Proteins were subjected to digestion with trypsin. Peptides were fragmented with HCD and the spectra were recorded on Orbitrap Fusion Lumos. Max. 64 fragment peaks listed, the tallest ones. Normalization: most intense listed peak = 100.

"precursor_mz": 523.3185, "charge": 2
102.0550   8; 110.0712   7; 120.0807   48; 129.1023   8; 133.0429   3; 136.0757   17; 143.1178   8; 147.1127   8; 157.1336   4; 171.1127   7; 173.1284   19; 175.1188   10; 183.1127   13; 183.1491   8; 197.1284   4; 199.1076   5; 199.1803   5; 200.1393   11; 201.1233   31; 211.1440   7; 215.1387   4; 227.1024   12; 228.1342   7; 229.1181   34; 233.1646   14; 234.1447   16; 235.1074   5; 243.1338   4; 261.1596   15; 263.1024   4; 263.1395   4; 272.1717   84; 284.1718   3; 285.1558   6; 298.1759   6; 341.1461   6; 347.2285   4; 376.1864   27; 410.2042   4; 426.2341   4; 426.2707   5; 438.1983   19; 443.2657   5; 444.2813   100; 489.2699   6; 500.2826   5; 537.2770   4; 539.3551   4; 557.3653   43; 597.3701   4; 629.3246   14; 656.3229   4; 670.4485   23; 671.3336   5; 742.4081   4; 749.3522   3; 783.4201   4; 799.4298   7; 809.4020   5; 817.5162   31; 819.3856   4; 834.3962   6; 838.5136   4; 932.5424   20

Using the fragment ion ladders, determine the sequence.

Charge 2+ and m/z 523.3185 put the neutral mass of the precursor at 1044.622 Da.

y series, C-terminal residue first, counted from water plus a proton (19.018):
y1 147.1127: +128.0949 = K
y2 234.1447: +87.0320 = S
y3 347.2285: +113.0838 = L/I
y4 444.2813: +97.0528 = P
y5 557.3653: +113.0840 = L/I
y6 670.4485: +113.0832 = L/I
y7 817.5162: +147.0677 = F
y8 932.5424: +115.0262 = D
Step from the last y ion to MH+: 113.09 = L/I

Take a proton (1.007) as the start and read the b series from the N-terminus:
b2 229.1181: +228.1108 = a gap that fits D + L/I, or E + V, or M + P (order open)
b3 376.1864: +147.0683 = F
b4 489.2699: +113.0835 = L/I

LDFLIPLSK matches; calculated mass 1044.622 Da. Note that the steps do not separate L from I.

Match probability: 99%
Labelled peaks:
m/z 147.11: y1
m/z 234.14: y2
m/z 347.23: y3
m/z 444.28: y4
m/z 557.37: y5
m/z 670.45: y6
m/z 817.52: y7
m/z 932.54: y8
m/z 229.12: b2
m/z 376.19: b3
m/z 489.27: b4
m/z 129.10: y1-H2O
m/z 426.27: y4-H2O
m/z 539.36: y5-H2O
m/z 201.12: a2
m/z 183.15: int. IP-CO
m/z 211.14: int. IP
m/z 233.16: int. FL-CO
m/z 235.11: int. DF-CO
m/z 261.16: int. FL
m/z 263.10: int. DF
m/z 298.18: int. PLS
m/z 120.08: imm F